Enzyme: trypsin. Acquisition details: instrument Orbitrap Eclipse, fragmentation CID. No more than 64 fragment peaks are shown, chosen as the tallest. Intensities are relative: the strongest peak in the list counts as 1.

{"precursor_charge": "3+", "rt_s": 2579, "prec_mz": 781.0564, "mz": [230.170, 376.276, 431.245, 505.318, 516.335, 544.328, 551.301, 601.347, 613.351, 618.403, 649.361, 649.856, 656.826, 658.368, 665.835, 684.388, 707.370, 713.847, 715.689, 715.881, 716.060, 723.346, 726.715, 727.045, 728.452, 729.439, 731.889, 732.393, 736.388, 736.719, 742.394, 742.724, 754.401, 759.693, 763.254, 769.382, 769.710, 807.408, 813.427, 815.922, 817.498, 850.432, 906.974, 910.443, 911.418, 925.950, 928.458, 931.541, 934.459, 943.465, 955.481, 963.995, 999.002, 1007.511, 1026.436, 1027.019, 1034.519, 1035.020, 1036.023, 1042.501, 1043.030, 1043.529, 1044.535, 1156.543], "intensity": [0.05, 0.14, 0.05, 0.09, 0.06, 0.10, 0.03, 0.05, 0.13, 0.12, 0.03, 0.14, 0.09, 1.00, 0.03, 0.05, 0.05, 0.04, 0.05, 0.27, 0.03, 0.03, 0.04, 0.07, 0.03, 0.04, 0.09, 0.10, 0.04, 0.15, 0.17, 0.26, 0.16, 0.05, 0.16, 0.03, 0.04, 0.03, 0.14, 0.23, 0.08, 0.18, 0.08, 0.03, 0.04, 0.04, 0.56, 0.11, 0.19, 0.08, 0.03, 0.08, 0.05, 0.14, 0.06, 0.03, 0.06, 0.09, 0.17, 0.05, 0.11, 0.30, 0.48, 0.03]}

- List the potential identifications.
  [TMT6plex]-SNIS[Phospho]AEDNNRNAQLEK[TMT6plex]
Estimated confidence: firm

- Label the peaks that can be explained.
  376.276 (y1 +K[TMT6plex]) | 505.318 (y2 +E) | 618.403 (y3 +L) | 817.498 (y5 +AQ) | 931.541 (y6 +N) | 601.347 (y8^2 +NR) | 658.368 (y9^2 +N) | 715.881 (y10^2 +D) | 815.922 (y12^2 +AE) | 431.245 (b2 +[TMT6plex]-SN) | 544.328 (b3 +I) | 1026.436 (b7) | 728.452 (y4-18) | 729.439 (y4-17) | 649.361 (y9-18^2) | 649.856 (y9-17^2) | 707.370 (y10-17^2) | 807.408 (y12-17^2) | 850.432 (y13-98^2) | 906.974 (y14-98^2) | 963.995 (y15-98^2) | 613.351 (b4-98) | 684.388 (b5-98) | 813.427 (b6-98) | 928.458 (b7-98) | 1042.501 (b8-98) | 1156.543 (b9-98) | 656.826 (b10-98^2) | 713.847 (b11-98^2) | 934.459 (b15-98^2) | 516.335 (a3) | 230.170 (whole tag)

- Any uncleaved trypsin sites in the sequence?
  It contains 1, located after R10.

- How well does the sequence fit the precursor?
  Since the calculated m/z is 781.0565, the error works out to -0.1 ppm.

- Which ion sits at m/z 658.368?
  m/z 658.368 is y9^2: the last 9 residues (NNRNAQLEK), charge 2+.

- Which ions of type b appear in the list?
  b2, b3 and b7.